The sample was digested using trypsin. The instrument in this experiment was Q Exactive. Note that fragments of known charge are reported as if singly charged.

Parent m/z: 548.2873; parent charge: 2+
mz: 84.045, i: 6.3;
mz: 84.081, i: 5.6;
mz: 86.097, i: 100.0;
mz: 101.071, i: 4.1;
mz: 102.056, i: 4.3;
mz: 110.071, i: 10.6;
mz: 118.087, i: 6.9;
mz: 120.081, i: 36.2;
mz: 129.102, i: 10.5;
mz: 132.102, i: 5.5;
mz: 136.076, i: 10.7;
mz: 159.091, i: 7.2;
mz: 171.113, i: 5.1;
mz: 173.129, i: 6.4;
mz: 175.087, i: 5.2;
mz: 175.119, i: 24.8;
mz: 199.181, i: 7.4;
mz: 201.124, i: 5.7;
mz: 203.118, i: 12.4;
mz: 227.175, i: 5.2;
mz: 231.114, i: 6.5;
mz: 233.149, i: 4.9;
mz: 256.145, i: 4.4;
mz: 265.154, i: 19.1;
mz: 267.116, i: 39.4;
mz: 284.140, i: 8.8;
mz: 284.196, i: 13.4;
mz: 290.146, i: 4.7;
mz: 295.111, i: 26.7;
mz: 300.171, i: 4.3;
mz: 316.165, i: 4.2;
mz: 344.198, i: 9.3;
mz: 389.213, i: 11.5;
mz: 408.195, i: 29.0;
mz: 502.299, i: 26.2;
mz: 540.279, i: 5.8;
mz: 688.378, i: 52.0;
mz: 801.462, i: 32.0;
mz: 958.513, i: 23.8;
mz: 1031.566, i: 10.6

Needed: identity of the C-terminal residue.
Arginine, i.e. R.

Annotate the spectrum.
175.119 -> y1; 290.146 -> y2; 389.213 -> y3; 502.299 -> y4; 688.378 -> y5; 801.462 -> y6; 295.111 -> b2; 408.195 -> b3; 231.114 -> b2-CH4SO; 344.198 -> b3-CH4SO; 267.116 -> a2; 300.171 -> internal LW; 86.097 -> imm(L/I); 120.081 -> imm(F); 159.091 -> imm(W)

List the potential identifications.
1) M[Oxidation]FLWLVDR	0.99

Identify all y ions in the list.
y1, y2, y3, y4, y5 and y6.